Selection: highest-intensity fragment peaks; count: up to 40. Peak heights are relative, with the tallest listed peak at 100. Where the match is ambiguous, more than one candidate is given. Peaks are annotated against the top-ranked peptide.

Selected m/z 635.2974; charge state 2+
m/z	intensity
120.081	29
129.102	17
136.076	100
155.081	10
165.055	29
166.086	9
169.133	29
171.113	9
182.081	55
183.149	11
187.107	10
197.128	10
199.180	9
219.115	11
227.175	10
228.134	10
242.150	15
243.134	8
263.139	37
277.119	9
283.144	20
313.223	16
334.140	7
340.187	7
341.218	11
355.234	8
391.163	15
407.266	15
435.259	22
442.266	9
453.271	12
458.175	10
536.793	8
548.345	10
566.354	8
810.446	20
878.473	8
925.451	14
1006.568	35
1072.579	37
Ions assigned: y_1 +Y (182.081) | b_3 +EPL (340.187) | b_4 +L (453.271) | b_5 +I (566.354) | b_8 +DED (925.451) | b_4-H2O (435.259) | b_5-H2O (548.345) | imm(Y) (136.076)
Proposed peptide: EPLLIDEDYY [0.99]
Molecular formula: C59H84N10O21
Theoretical neutral mass: 1268.5812 Da
Share of listed intensity explained: 32%
Cleavages seen: 5 of 9
Protein: Splicing factor 3B subunit 1 (SF3B1, O75533)
Position in protein: 579-588
Protein's organism: Homo sapiens

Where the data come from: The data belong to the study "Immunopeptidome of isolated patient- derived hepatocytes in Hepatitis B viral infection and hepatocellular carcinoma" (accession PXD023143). The origin of the sample is Homo sapiens. Sample conditions: extract: HLA-I bound peptides (immunoprecipitation). No protease was added before measurement. Peptides were fragmented with HCD and the spectra were recorded on Orbitrap Fusion Lumos.